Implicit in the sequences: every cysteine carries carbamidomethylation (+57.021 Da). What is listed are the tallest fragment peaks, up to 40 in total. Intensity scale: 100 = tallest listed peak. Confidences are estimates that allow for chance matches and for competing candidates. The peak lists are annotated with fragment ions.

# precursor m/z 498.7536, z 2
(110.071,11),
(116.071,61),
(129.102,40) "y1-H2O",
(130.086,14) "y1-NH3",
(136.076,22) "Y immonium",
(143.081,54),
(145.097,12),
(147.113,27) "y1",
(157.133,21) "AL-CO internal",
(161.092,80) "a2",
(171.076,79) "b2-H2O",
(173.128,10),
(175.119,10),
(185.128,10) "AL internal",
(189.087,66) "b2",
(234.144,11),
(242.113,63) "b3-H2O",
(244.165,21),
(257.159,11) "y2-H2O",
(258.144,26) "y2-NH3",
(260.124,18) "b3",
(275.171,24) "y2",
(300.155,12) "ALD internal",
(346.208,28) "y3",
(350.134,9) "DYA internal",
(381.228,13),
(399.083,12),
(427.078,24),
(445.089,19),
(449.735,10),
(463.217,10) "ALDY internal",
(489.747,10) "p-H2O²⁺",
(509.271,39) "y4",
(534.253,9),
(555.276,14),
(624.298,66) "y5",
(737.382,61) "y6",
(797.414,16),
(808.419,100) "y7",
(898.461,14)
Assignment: STALDYAQK
How sure: 0.99
Close rivals: none in contention
Elemental formula: C43H69N11O16
Calculated monoisotopic mass: 995.4924 Da
Precursor error: +0.3 ppm
Explained intensity: 72%
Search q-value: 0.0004
Protein: Isoleucine--tRNA ligase, cytoplasmic (A0A0F7SKY3)
Protein's organism: Phaffia rhodozyma
Order not fixed by the main ion series: S1-T2

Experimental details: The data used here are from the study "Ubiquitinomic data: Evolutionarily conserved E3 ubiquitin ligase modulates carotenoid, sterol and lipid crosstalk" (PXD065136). Sample organism: Phaffia rhodozyma. Experimental condition: strain: CBS 6938; material: cells; time: 12 h culture; extract: K-ε-GG ubiquitin remnant peptide enrichment. Proteins were subjected to digestion with trypsin. For these measurements the instrument was Q Exactive HF-X and fragmentation was done by HCD.